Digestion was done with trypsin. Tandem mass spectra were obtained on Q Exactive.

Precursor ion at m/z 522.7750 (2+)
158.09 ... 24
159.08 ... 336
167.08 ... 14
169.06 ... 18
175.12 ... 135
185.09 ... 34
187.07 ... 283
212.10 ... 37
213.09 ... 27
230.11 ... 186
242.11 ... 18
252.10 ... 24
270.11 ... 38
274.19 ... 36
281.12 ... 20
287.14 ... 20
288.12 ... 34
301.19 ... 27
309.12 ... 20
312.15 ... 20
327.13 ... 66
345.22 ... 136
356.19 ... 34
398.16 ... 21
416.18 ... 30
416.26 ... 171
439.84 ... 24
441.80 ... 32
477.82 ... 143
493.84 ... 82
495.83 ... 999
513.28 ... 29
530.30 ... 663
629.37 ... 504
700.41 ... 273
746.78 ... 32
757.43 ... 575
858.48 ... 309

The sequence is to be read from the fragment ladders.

The 2+ precursor ion, m/z 522.7750, has neutral mass 1043.535 Da.

y series, read from the C-terminus, beginning at water plus a proton (19.018):
y1 175.12: +156.10 = R
y2 274.19: +99.07 = V
y3 345.22: +71.03 = A
y4 416.26: +71.04 = A
y5 530.30: +114.04 = N
y6 629.37: +99.07 = V
y7 700.41: +71.04 = A
y8 757.43: +57.02 = G
y9 858.48: +101.05 = T
Spacing between the final y ion and MH+: 186.06 = a mass that would fit W, or A + D, or E + G

Reading the b ions from the N-terminus, with a proton (1.007) as the start:
b(n) 187.07: +186.06 = a mass that would fit W, or A + D, or E + G
b(n) 288.12: +101.05 = T
b(n) 416.18: +128.06 = a mass that would fit Q, or A + G

That gives <186.06>TGAVNAAVR; these steps do not settle the rest.

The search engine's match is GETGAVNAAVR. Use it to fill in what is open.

GE weighs 186.064, for the gap of 186.06.
Whole peptide: calculated 1043.536 Da, measured 1043.535.

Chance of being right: 99%
Fragment annotation: y1-NH3 (158.09); a2 (159.08); b2-H2O (169.06); y1 (175.12); b2 (187.07); internal-TGA-H2O (212.10); internal-TGA (230.11); b3-H2O (270.11); y2 (274.19); b3 (288.12); b4-H2O (327.13); y3 (345.22); internal-AVNA (356.19); b5-H2O (398.16); b5 (416.18); y4 (416.26); y5-NH3 (513.28); y5 (530.30); y6 (629.37); y7 (700.41); y8 (757.43); y9 (858.48)